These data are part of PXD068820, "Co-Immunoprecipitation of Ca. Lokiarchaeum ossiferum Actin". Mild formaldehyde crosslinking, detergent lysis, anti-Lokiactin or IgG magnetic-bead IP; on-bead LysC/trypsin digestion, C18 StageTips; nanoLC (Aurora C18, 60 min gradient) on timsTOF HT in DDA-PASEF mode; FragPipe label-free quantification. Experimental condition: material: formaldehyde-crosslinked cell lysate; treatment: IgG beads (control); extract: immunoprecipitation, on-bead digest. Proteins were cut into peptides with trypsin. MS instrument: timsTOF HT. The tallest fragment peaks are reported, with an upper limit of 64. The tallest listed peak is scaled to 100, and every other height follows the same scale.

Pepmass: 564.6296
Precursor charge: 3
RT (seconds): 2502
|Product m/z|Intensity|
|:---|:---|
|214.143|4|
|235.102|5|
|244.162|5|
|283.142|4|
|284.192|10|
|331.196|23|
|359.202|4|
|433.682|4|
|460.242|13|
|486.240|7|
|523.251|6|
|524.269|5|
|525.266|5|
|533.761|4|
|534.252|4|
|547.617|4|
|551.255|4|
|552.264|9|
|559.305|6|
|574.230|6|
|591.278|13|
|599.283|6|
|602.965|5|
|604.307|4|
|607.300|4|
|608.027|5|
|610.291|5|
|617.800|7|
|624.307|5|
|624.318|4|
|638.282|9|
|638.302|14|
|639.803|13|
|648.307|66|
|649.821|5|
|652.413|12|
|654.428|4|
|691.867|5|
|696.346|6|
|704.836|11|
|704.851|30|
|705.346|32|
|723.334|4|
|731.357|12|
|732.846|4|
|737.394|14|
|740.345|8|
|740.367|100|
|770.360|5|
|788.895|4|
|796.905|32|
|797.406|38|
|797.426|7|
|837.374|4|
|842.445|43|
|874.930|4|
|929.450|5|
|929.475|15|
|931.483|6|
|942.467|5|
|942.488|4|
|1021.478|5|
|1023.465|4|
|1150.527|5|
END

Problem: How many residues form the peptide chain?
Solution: 16 residues.

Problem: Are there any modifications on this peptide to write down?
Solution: No, none to report.

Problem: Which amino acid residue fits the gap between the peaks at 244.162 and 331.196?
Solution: For a gap of 87.034, the match is serine (S), with residue mass 87.032.

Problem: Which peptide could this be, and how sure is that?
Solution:
* VLALGGDHSPWVESPK	0.99

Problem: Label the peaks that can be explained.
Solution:
* 244.16 = y2
* 331.20 = y3
* 460.24 = y4
* 559.31 = y5
* 842.45 = y7
* 929.48 = y8
* 533.76 = y9++
* 591.28 = y10++
* 648.31 = y12++
* 704.85 = y13++
* 740.37 = y14++
* 796.91 = y15++
* 284.19 = b3
* 525.27 = y9-NH3++
* 639.80 = y12-NH3++
* 696.35 = y13-NH3++
* 731.36 = y14-H2O++
* 599.28 = int PWVES
* 797.41 = y15++ isotope